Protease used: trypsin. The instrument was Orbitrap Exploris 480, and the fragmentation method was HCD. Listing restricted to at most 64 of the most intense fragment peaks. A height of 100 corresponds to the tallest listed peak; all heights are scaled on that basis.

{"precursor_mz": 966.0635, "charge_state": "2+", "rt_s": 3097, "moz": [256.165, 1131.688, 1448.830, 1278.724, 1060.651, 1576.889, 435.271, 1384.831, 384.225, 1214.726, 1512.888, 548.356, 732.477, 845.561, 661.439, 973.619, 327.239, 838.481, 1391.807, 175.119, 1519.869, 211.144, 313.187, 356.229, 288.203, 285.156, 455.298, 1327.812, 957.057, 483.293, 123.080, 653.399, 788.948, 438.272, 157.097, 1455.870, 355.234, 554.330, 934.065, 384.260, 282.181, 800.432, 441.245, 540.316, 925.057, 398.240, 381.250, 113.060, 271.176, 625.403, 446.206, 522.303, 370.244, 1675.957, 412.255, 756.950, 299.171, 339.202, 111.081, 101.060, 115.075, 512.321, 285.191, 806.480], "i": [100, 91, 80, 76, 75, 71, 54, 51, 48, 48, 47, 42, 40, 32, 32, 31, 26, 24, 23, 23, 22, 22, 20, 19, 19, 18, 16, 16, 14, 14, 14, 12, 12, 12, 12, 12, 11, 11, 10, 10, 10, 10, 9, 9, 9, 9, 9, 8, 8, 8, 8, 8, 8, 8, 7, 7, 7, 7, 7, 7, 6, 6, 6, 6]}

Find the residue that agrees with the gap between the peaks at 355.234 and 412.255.
The residue mass of glycine (G) is 57.021, which matches the gap of 57.021.

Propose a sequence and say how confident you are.
VGVVGAGLM[Oxidation]ASQLALLFLR 99%

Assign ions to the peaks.
157.097  b2
175.119  y1
256.165  b3
271.176  y2-17
285.156  internal VGAG
288.203  y2
299.171  internal GAGL
313.187  internal QLA
327.239  a4
355.234  b4
384.260  a5
412.255  b5
435.271  y3
455.298  a6
483.293  b6
512.321  a7
522.303  b7-18
540.316  b7
548.356  y4
625.403  a8
653.399  b8
661.439  y5
732.477  y6
756.950  y15-64(2+)
788.948  y15(2+)
800.432  b9
806.480  y16-64(2+)
838.481  y16(2+)
845.561  y7
934.065  prec-64(2+)
957.057  prec-18(2+)
973.619  y8
1060.651  y9
1131.688  y10
1214.726  y11-64
1278.724  y11
1327.812  y12-64
1384.831  y13-64
1391.807  y12
1448.830  y13
1455.870  y14-64
1512.888  y15-64
1519.869  y14
1576.889  y15
1675.957  y16

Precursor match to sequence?
The expected m/z is 966.0610, making the error +2.6 ppm.

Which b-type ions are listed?
b2, b3, b4, b5, b6, b7, b8 and b9.